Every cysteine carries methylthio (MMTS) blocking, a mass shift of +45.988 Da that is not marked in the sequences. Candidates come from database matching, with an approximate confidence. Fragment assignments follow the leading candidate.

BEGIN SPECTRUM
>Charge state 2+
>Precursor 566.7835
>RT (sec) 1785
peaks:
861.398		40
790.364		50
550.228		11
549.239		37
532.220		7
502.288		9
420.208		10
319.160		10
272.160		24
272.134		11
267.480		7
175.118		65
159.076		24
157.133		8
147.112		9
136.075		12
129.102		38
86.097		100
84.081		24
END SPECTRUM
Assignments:
y1: 147.112
y3: 319.160
y4: 420.208
y8: 790.364
y9: 861.398
b2: 159.076
b3: 272.160
y1-H2O: 129.102
Imm-K-NH3: 84.081
Imm-L/I: 86.097
First choice: TGLAGNQATN(deam)GK (prob. 90%)
Modifications: deamidation on N10; Formula: C45H77N15O19; Theoretical neutral mass: 1131.5520 Da; Precursor error: +0.4 ppm; Intensity explained: 66%; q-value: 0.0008; Protein's organism: Saccharomyces cerevisiae

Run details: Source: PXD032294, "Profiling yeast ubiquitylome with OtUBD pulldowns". The specimen is from Saccharomyces cerevisiae. Recorded for this sample: material: whole cell lysate, affinity pulldown eluate; medium: YPD; time: mid-exponential phase. Enzyme used for proteolysis: trypsin. The mass spectrometer was Q Exactive.